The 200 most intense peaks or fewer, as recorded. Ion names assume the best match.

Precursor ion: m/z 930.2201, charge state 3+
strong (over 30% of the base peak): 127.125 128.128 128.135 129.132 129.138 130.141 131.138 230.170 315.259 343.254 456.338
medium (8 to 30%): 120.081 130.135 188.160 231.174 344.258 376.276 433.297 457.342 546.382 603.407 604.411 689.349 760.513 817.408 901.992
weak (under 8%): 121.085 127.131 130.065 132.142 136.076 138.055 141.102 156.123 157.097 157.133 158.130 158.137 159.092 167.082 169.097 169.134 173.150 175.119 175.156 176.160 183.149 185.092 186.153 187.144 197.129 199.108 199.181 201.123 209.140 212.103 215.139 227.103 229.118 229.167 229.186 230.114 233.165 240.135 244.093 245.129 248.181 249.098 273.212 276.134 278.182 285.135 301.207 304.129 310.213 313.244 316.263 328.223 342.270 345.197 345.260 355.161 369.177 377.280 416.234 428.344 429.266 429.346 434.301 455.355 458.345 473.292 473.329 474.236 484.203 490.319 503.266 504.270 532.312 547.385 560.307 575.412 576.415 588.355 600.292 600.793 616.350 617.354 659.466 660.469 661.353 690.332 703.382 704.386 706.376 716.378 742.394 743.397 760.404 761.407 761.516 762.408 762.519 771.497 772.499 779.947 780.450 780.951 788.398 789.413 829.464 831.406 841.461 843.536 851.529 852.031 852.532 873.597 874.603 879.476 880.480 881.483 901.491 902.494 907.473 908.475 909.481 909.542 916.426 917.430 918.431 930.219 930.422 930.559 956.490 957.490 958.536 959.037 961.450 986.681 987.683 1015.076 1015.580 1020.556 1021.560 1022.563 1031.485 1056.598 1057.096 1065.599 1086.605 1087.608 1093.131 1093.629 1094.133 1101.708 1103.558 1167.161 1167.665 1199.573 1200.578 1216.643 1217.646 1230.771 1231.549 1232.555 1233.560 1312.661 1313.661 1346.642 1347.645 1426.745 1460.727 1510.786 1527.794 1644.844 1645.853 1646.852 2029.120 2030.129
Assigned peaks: [(376.276, "y1"), (433.297, "y2"), (546.382, "y3"), (659.466, "y4"), (760.513, "y5"), (873.597, "y6"), (986.681, "y7"), (1101.708, "y8"), (909.542, "y12^2"), (1093.629, "y16^2"), (1167.161, "y17^2"), (343.254, "b1"), (456.338, "b2"), (603.407, "b3"), (771.497, "b5"), (1086.605, "b8"), (779.947, "b10^2"), (2029.120, "b14"), (1015.076, "b14^2"), (1065.599, "b15^2"), (315.259, "a1"), (428.344, "a2"), (575.412, "a3"), (930.219, "precursor^3"), (141.102, "PA-28 internal"), (169.097, "PA internal"), (187.144, "IT-28 internal"), (197.129, "IT-18 internal"), (201.123, "DL-28 internal"), (215.139, "IT internal"), (229.118, "DL internal"), (240.135, "PAA internal"), (245.129, "FP internal"), (310.213, "LIT-18 internal"), (328.223, "LIT internal"), (369.177, "PAAE internal"), (473.292, "DK[TMT6plex] internal"), (484.203, "PAAED internal"), (841.461, "PAAEDK[TMT6plex] internal"), (120.081, "immonium F"), (230.170, "tag ion"), (127.125, "reporter"), (127.131, "reporter"), (128.128, "reporter"), (128.135, "reporter"), (129.132, "reporter"), (129.138, "reporter"), (130.135, "reporter"), (130.141, "reporter"), (131.138, "reporter"), (121.085, "immonium F M+1"), (132.142, "reporter M+1"), (231.174, "tag ion M+1"), (316.263, "a1 M+1"), (344.258, "b1 M+1"), (345.260, "b1 M+2"), (377.280, "y1 M+1"), (429.346, "a2 M+1"), (434.301, "y2 M+1"), (457.342, "b2 M+1"), (458.345, "b2 M+2"), (547.385, "y3 M+1"), (576.415, "a3 M+1"), (604.411, "b3 M+1"), (660.469, "y4 M+1"), (761.516, "y5 M+1"), (762.519, "y5 M+2"), (772.499, "b5 M+1"), (780.450, "b10^2 M+1"), (780.951, "b10^2 M+2"), (874.603, "y6 M+1"), (930.559, "precursor^3 M+1"), (987.683, "y7 M+1"), (1015.580, "b14^2 M+1"), (1087.608, "b8 M+1"), (1094.133, "y16^2 M+1"), (1167.665, "y17^2 M+1"), (2030.129, "b14 M+1")]
Candidates, best first:
#1 [TMT6plex]-IIFPAAEDK[TMT6plex]DQ[Deamidated]DLITIIGK[TMT6plex] (prob. 0.60)
#2 [TMT6plex]-IIFPAAEDK[TMT6plex]DQDLITIIGK[TMT6plex] via the M+1 peak (prob. 0.35)
The extra dalton could be deamidation or an isotope peak.
Species: Mus musculus

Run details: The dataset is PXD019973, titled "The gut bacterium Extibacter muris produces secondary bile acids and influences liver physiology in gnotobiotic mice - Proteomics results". The sample comes from Mus musculus. Mice were colonized from birth with the minimal microbiota Oligo-MM with or without Extibacter muris and fed a low-fat or high-fat diet for eight weeks. Liver proteomes were measured by TMT-labelled untargeted proteomics to assess the effect of E. muris colonization. Sample details: material: liver. The sample was digested using trypsin. The experiment used Q Exactive HF as its mass spectrometer.